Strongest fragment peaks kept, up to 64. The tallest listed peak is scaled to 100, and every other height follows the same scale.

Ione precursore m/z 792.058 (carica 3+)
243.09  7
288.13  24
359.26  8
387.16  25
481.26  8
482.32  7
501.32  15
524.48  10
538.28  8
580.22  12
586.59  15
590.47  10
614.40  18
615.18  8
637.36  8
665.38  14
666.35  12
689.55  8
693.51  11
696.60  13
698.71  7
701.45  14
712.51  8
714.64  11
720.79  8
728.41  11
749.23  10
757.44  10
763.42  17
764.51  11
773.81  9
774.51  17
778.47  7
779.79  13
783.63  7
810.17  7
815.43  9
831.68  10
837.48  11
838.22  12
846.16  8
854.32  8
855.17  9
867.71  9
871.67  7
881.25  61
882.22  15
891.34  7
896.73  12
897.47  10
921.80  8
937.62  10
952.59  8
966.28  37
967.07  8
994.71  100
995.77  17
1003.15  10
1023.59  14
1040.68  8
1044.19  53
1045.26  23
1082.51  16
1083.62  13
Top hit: GMVVGGLSC[+57.0215]DTELAAYLLHPDR
Chance of being right: 90%
Modified residues: carbamidomethylation on C9; Molecular formula: C102H164N28O33S2; Matched intensity: 44%; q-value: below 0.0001; Source protein: DNA polymerase I (polA, U1FAR7); Precursor neutral mass: 2373.152 Da; Residues the ladder does not order: G1-V3, V4-G5, D10-L17, H19-R22
Ion assignments:
524.48  y4
637.36  y5
757.44  y13++
837.48  y14++
881.25  y15++
937.62  y16++
966.28  y17++
1044.19  y19++
288.13  b3
501.32  b6
614.40  b7
701.45  b8
359.26  a4
387.16  y3 or b4
994.71  y18++ or b19++

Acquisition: This one is from Cutibacterium granulosum DSM 20700. Digest: trypsin. Mass spectrometer Orbitrap Fusion Lumos, fragmentation CID. Expect fragment mass errors of up to 0.5 m/z.